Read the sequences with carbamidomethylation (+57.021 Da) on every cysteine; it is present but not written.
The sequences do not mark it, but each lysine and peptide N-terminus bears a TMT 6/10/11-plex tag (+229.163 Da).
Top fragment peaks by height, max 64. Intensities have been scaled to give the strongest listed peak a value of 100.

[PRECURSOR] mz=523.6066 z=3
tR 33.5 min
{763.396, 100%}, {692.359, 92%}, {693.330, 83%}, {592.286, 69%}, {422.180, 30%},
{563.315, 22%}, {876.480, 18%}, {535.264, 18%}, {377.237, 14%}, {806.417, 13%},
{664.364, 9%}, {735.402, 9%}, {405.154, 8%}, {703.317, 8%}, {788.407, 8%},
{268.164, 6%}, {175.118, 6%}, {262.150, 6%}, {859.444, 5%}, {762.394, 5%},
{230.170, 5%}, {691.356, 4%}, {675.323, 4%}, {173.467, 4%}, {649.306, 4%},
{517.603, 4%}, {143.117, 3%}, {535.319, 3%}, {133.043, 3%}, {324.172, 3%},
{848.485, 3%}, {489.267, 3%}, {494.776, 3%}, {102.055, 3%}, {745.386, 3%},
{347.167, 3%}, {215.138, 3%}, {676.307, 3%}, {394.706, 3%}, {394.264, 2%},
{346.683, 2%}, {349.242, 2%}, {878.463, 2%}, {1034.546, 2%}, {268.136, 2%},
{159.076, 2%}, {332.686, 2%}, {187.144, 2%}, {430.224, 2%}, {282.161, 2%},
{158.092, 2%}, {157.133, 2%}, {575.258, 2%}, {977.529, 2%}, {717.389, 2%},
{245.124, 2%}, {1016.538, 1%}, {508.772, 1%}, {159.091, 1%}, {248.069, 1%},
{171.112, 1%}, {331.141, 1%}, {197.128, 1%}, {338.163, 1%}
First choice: FWEALTGICSR
Conf.: high
Formula: C68[13C]4H110N17[15N]O19S
Monoisotopic mass: 1567.8020 Da
Mass error: -2.6 ppm
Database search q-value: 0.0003
Protein match: Target of rapamycin complex subunit LST8 (CTHT_0062750, G0SE76)
Residues: 16-26
Organism: Chaetomium thermophilum
Precursor neutral mass: 1567.798 Da
Residues the ladder does not order: none
Matched peaks: Imm-E = 102.055 | Imm-C(cam) = 133.043 | int GI-28 = 143.117 | y1-17 = 158.092 | int TG = 159.076 | Imm-W = 159.091 | int GI = 171.112 | y1 = 175.118 | int LT-28 = 187.144 | int LT-18 = 197.128 | int LT = 215.138 | tag ion = 230.170 | y2-17 = 245.124 | int CS = 248.069 | y2 = 262.150 | y4^2+ = 268.136 | int GIC = 331.141 | y6-18^2+ = 338.163 | y6^2+ = 347.167 | a1 = 349.242 | b1 = 377.237 | y7-18^2+ = 394.706 | y3-17 = 405.154 | y3 = 422.180 | y8-18^2+ = 430.224 | prec-18^3+ = 517.603 | y4 = 535.264 | a2 = 535.319 | b2 = 563.315 | y5-17 = 575.258 | y5 = 592.286 | a3 = 664.364 | y6-18 = 675.323 | y6-17 = 676.307 | b3 = 692.359 | y6 = 693.330 | a4 = 735.402 | b4-18 = 745.386 | b4 = 763.396 | y7-18 = 788.407 | y7 = 806.417 | a5 = 848.485 | y8-18 = 859.444 | b5 = 876.480 | b6 = 977.529 | b7-18 = 1016.538 | b7 = 1034.546

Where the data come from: Sample source (organism): Thermochaetoides thermophila. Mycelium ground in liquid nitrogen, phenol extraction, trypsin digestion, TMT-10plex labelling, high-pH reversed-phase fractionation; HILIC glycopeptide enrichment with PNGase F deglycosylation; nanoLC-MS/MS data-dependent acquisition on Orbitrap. Sample conditions: strain: CGMCC 3.17990; material: mycelium; medium: CCM medium; time: 3 days growth; temperature: 30, 50 and 55 °C mixed in one TMT set; fraction: 11. The enzyme used for digestion was trypsin. Run on Q Exactive Plus, fragmented with HCD.